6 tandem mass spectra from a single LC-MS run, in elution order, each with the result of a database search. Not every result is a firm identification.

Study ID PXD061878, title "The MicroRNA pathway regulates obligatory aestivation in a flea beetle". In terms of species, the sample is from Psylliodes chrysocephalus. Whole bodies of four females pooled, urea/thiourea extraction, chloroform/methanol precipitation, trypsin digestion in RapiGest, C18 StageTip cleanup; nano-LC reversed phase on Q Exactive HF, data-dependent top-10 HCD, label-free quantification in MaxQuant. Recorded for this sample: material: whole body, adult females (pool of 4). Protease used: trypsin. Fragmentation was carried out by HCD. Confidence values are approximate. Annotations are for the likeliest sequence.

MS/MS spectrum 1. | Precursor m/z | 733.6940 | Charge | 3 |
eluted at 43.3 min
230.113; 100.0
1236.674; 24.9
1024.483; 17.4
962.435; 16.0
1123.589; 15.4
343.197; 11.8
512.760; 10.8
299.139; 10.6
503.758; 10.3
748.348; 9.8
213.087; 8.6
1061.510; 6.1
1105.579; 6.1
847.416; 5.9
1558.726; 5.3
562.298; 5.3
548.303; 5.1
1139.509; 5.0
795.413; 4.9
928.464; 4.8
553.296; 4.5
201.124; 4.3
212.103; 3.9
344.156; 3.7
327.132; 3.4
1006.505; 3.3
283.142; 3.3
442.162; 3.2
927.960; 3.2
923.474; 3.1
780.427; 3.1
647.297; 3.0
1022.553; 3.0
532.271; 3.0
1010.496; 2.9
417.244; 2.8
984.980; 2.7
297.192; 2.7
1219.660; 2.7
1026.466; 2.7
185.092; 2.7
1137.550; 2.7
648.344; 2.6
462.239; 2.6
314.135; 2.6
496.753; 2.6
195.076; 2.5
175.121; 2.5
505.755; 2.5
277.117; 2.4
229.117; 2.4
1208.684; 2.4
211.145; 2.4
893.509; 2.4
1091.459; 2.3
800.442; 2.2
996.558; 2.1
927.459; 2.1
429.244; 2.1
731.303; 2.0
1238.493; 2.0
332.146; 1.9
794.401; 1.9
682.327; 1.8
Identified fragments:
| m/z | ion |
|---|---|
| 175.12 | y1 |
| 417.24 | y3 |
| 532.27 | y4 |
| 647.30 | y5 |
| 748.35 | y6 |
| 847.42 | y7 |
| 962.44 | y8 |
| 1061.51 | y9 |
| 1558.73 | y14 |
| 927.96 | y17(2+) |
| 984.98 | y18(2+) |
| 230.11 | b2 |
| 344.16 | b3 |
| 1024.48 | b10 |
| 1137.55 | b11 |
| 212.10 | b2-H2O |
| 213.09 | b2-NH3 |
| 327.13 | b3-NH3 |
| 201.12 | internal VT |
| 229.12 | internal DI |
| 283.14 | internal NPA |
| 297.19 | internal PAK |
| 928.46 | y17(2+) iso1 |
Possible peptides:
  TQNPAKPGDDIVDVTDDLER via the M+1 peak, probability 0.99
Neutral mass: 2198.060 Da (M+1 peak)

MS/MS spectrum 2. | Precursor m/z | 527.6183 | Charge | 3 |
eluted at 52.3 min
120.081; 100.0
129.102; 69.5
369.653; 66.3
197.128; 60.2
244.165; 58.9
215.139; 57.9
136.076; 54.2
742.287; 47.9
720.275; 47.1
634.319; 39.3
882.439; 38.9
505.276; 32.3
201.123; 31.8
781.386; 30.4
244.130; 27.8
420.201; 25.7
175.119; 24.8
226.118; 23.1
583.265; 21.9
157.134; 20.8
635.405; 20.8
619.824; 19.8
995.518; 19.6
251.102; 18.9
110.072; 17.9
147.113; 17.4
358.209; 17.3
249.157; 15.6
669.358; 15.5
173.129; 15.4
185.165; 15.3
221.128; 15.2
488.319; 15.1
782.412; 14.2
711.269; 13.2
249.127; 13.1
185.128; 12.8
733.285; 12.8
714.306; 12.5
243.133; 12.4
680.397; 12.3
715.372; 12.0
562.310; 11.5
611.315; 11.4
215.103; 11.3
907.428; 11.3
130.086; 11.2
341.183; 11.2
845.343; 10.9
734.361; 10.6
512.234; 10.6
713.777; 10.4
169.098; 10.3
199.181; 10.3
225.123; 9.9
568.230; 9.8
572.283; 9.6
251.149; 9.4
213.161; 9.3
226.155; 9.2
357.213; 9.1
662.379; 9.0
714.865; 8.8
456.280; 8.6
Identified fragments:
| m/z | ion |
|---|---|
| 147.11 | y1 |
| 244.17 | y2 |
| 358.21 | y3 |
| 505.28 | y4 |
| 634.32 | y5 |
| 781.39 | y6 |
| 882.44 | y7 |
| 995.52 | y8 |
| 562.31 | y9(2+) |
| 619.82 | y10(2+) |
| 669.36 | y11(2+) |
| 243.13 | b2 |
| 129.10 | y1-H2O |
| 130.09 | y1-NH3 |
| 226.16 | y2-H2O |
| 341.18 | y3-NH3 |
| 611.32 | y10-NH3(2+) |
| 225.12 | b2-H2O |
| 680.40 | b6-H2O |
| 215.14 | a2 |
| 357.21 | internal DKL |
| 456.28 | internal LVDK |
| 120.08 | immonium F |
Possible peptides:
  ELVDKLTFEFNPK via the M+1 peak, probability 0.99
Neutral mass: 1579.833 Da (M+1 peak)

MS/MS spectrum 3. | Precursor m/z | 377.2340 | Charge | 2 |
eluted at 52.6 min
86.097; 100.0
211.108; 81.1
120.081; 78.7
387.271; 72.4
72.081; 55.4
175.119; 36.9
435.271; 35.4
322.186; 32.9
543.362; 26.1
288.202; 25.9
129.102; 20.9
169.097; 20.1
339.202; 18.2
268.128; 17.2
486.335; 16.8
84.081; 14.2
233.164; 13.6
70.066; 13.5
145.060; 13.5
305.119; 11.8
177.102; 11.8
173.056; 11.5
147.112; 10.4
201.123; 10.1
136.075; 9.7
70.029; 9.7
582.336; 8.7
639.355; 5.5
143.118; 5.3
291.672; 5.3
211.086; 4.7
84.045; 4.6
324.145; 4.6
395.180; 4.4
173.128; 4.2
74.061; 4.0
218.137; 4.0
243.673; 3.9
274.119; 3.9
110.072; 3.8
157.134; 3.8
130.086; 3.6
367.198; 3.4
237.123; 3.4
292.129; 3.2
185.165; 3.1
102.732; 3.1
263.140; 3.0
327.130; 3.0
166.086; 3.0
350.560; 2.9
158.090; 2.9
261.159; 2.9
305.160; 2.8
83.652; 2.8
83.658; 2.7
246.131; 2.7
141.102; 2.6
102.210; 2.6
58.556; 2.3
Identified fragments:
| m/z | ion |
|---|---|
| 175.12 | y1 |
| 288.20 | y2 |
| 387.27 | y3 |
| 486.34 | y4 |
| 243.67 | y4(2+) |
| 543.36 | y5 |
| 211.11 | b2 |
| 268.13 | b3 |
| 367.20 | b4 |
| 158.09 | y1-NH3 |
| 339.20 | a4 |
| 72.08 | immonium V |
| 86.10 | immonium L/I |
Possible peptides:
  LN(-nh3)GVVLR, probability 0.60
Neutral mass: 752.453 Da

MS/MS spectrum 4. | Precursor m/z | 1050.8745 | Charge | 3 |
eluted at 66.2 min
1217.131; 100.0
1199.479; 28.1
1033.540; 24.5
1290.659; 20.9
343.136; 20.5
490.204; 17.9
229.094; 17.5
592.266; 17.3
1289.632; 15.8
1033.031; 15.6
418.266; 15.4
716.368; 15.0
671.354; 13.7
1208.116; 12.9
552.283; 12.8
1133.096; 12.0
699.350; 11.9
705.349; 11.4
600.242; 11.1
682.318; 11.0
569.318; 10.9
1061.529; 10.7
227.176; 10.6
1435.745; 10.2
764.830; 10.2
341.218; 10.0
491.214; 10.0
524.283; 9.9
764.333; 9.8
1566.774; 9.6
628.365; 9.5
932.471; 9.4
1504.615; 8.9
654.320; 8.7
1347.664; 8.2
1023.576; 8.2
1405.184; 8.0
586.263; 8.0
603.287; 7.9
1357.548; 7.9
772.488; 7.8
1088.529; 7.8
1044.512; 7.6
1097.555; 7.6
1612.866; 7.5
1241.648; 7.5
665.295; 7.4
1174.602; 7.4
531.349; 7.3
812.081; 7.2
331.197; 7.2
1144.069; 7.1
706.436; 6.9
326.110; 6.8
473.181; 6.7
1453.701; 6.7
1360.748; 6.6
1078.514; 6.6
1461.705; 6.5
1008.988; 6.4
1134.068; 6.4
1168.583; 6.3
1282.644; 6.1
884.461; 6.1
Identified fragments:
| m/z | ion |
|---|---|
| 418.27 | y4 |
| 531.35 | y5 |
| 772.49 | y8 |
| 1023.58 | y11 |
| 1241.65 | y13 |
| 1435.75 | y15 |
| 1566.77 | y16 |
| 1033.03 | y21(2+) |
| 1097.56 | y22(2+) |
| 1133.10 | y23(2+) |
| 1168.58 | y24(2+) |
| 1217.13 | y25(2+) |
| 1290.66 | y26(2+) |
| 1347.66 | y27(2+) |
| 1461.71 | y29(2+) |
| 227.18 | b2 |
| 341.22 | b3 |
| 716.37 | b6 |
| 884.46 | b8 |
| 569.32 | y12-NH3(2+) |
| 1208.12 | y25-H2O(2+) |
| 552.28 | b5-NH3 |
| 699.35 | b6-NH3 |
| 1044.51 | precursor-NH3(3+) |
| 229.09 | internal NN |
| 343.14 | internal NNN |
| 490.20 | internal NNNF |
| 1033.54 | y21(2+) iso1 |
Possible peptides:
  LINNNFPAAEGLQSIMGHSMGGHGALISALK via the M+2 peak, probability 0.99
Neutral mass: 3149.602 Da (M+2 peak)

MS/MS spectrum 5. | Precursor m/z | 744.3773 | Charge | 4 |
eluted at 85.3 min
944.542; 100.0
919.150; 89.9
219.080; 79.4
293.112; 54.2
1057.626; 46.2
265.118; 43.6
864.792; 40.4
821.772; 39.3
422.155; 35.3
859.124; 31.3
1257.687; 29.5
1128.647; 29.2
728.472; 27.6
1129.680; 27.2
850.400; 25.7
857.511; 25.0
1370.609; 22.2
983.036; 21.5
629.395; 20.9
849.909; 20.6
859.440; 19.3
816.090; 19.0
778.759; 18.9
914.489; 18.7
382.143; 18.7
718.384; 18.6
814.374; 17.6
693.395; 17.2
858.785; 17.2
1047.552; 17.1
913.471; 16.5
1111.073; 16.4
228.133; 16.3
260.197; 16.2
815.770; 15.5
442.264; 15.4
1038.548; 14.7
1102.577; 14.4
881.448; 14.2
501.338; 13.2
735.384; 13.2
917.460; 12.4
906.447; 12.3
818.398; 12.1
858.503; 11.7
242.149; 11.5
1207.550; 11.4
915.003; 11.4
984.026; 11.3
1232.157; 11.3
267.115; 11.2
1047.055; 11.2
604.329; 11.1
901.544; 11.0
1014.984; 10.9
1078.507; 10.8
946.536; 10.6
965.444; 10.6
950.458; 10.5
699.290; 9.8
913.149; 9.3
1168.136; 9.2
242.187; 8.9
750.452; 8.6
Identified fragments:
| m/z | ion |
|---|---|
| 260.20 | y2 |
| 501.34 | y4 |
| 629.40 | y5 |
| 728.47 | y6 |
| 857.51 | y7 |
| 944.54 | y8 |
| 1057.63 | y9 |
| 1128.65 | y10 |
| 1257.69 | y11 |
| 693.40 | y12(2+) |
| 914.49 | y16(2+) |
| 983.04 | y17(2+) |
| 1047.06 | y18(2+) |
| 1111.07 | y19(2+) |
| 778.76 | y20(3+) |
| 1232.16 | y21(2+) |
| 821.77 | y21(3+) |
| 864.79 | y22(3+) |
| 919.15 | y23(3+) |
| 219.08 | b2 |
| 382.14 | b3 |
| 242.19 | y2-H2O |
| 1038.55 | y18-NH3(2+) |
| 1102.58 | y19-NH3(2+) |
| 849.91 | b14-H2O(2+) |
| 850.40 | b14-NH3(2+) |
| 228.13 | internal VQ |
| 242.15 | internal LQ |
| 265.12 | internal YE-CO |
| 293.11 | internal YE |
| 422.16 | internal YEE |
| 442.26 | internal LKEA |
| 1047.55 | y18(2+) iso1 |
Possible peptides:
  SMYEELQQHAEELKEALSEVQQLLK via the M+1 peak, probability 0.98
Neutral mass: 2973.480 Da (M+1 peak)

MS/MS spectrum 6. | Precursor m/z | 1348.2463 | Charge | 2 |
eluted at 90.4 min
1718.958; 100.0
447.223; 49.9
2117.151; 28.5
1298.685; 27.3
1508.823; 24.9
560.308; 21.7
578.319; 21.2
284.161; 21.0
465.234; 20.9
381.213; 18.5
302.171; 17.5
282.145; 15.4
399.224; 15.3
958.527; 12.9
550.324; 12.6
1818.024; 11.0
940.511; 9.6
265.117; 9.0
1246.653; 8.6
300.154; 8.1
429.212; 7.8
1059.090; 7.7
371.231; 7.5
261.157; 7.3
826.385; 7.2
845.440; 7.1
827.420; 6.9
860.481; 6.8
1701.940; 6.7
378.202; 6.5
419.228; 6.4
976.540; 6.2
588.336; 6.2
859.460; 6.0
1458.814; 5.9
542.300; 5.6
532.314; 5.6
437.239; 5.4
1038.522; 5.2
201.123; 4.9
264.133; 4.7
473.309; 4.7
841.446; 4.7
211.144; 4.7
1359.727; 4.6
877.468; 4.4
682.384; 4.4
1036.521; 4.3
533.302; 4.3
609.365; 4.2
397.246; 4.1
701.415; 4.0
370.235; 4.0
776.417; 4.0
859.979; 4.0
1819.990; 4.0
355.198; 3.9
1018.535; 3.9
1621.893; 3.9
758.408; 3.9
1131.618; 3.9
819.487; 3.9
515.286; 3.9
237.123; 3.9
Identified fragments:
| m/z | ion |
|---|---|
| 261.16 | y2 |
| 473.31 | y4 |
| 588.34 | y5 |
| 701.42 | y6 |
| 1298.69 | y11 |
| 1508.82 | y13 |
| 1621.89 | y14 |
| 1718.96 | y15 |
| 859.98 | y15(2+) |
| 1818.02 | y16 |
| 1059.09 | y19(2+) |
| 201.12 | b2 |
| 302.17 | b3 |
| 465.23 | b4 |
| 578.32 | b5 |
| 776.42 | b7 |
| 877.47 | b8 |
| 976.54 | b9 |
| 1701.94 | y15-NH3 |
| 284.16 | b3-H2O |
| 447.22 | b4-H2O |
| 560.31 | b5-H2O |
| 758.41 | b7-H2O |
| 859.46 | b8-H2O |
| 958.53 | b9-H2O |
| 437.24 | a4 |
| 550.32 | a5 |
| 211.14 | internal LP |
| 237.12 | internal TY-CO |
| 265.12 | internal TY |
| 282.15 | internal PTT-H2O |
| 300.15 | internal PTT |
| 378.20 | internal LTY |
| 399.22 | internal PTTV |
| 609.37 | internal PTTVPL |
| 860.48 | y15(2+) iso1 |
Possible peptides:
  SLTYLPTTVPLPIPEEELLDLVNK via the M+1 peak, probability 0.99
Neutral mass: 2694.478 Da (M+1 peak)